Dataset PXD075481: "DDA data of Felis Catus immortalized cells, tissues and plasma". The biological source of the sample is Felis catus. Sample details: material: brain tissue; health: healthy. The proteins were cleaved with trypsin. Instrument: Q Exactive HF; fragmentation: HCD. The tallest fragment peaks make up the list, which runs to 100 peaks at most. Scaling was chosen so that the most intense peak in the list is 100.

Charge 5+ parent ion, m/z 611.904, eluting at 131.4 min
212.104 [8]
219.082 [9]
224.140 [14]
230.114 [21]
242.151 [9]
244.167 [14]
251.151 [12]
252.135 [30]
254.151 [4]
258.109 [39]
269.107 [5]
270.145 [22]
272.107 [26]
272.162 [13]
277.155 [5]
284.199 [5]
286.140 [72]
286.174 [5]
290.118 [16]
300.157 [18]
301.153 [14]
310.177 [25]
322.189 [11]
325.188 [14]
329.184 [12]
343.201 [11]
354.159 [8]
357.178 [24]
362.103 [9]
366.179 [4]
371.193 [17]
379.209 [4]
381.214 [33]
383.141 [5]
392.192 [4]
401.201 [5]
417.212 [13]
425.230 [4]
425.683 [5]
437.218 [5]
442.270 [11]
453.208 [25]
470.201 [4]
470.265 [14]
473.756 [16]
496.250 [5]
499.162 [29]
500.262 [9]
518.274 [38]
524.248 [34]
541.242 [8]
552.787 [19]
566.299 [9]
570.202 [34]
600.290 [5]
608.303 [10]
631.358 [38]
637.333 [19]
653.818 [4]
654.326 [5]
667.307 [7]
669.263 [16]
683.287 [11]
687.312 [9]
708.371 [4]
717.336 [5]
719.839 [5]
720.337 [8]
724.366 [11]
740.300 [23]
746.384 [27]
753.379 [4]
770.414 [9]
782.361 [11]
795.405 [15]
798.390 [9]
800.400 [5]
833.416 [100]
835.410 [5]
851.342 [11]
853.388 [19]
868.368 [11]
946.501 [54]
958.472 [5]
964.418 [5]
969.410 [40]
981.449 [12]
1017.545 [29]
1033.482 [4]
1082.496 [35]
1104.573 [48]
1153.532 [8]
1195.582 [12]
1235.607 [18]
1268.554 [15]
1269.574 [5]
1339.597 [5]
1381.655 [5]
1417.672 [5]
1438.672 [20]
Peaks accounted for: y2 +YK (310.177); y3 +A (381.214); y4 +H (518.274); y5 +L (631.358); y6 +D (746.384); y7 +S (833.416); y7++ (417.212); y8 +L (946.501); y8++ (473.756); y9 +A (1017.545); y10 +S (1104.573); y10++ (552.787); y11 +M (1235.607); b3 +VAD (286.140); b4 +A (357.178); b5 +L (470.265); b8 +TQA (770.414); b14 (1438.672); b14++ (719.839); y9-H2O++ (500.262); y18-NH3++ (981.449); b8-NH3 (753.379); a4 (329.184); a5 (442.270); prec-H2O^5 (608.303); internal-TQ-H2O (212.104); internal-MS (219.082); internal-TQ (230.114); internal-AVA (242.151); internal-LH (251.151); internal-PTA-H2O (252.135); internal-SAL-H2O (254.151); internal-ADA (258.109); internal-HM (269.107); internal-PTA (270.145); internal-AMS-H2O (272.107); internal-SAL (272.162); internal-ALT (286.174); internal-AMS (290.118); internal-DAL (300.157); internal-TQA (301.153); internal-LHA (322.189); internal-LTQ-H2O (325.188); internal-LTQ (343.201); internal-MDD (362.103); internal-DLH (366.179); internal-ADAL (371.193); internal-AVAH (379.209); internal-DALT (401.201); internal-DLHA (437.218); internal-SDLH (453.208); internal-HMDD (499.162)
Best hit: VADALTQAVAHMDDLPTAMSALSDLHAYK, 99%
Chemical formula: C132H211N35O44S2; Calculated monoisotopic mass: 3054.4791 Da; Residues whose order the peaks leave open: V1-D3, T6-A8, V9-D14, L15-A18, Y28-K29